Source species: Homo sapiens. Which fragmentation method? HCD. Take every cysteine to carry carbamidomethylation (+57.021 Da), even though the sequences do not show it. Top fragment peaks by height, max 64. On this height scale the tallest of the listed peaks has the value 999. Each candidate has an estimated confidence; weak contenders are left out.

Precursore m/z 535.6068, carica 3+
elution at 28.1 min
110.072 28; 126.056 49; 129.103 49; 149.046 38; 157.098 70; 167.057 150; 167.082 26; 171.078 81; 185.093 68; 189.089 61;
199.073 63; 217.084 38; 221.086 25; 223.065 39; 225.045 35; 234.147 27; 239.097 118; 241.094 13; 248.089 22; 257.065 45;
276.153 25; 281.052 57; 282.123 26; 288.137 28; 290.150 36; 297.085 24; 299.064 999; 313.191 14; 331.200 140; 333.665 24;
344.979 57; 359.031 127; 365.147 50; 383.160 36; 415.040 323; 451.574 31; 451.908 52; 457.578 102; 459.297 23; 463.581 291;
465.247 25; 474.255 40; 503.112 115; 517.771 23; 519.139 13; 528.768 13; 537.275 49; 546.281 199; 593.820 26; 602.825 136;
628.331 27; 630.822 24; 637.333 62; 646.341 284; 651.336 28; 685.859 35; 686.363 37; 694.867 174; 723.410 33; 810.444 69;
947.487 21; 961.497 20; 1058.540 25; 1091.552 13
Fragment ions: 234.147 y2 +SK | 331.200 y3 +P | 459.297 y4 +K | 723.410 y6 +TY | 810.444 y7 +S | 474.255 y8++ +H | 517.771 y9++ +S | 1091.552 y10 +G | 546.281 y10++ | 602.825 y11++ +L | 646.341 y12++ +S | 694.867 y13++ +P | 463.581 y13+++ | 217.084 b2 +ES | 129.103 y1-H2O | 313.191 y3-H2O | 157.098 y3-H2O++ | 465.247 y8-H2O++ | 537.275 y10-H2O++ | 593.820 y11-H2O++ | 637.333 y12-H2O++ | 685.859 y13-H2O++ | 199.073 b2-H2O | 383.160 b4-H2O | 189.089 a2 | 282.123 int. GSH | 110.072 Imm-H | 686.363 y13-H2O++ M+1
Match: ESPSLGSHSTYKPSK
How sure: near certain
Close rivals: none
Modified residues: none | Explained intensity: 41% | Bond coverage: 11 of 14 | From protein: Putative ribosome-binding factor A, mitochondrial (RBFA, Q8N0V3) | Location: 59-73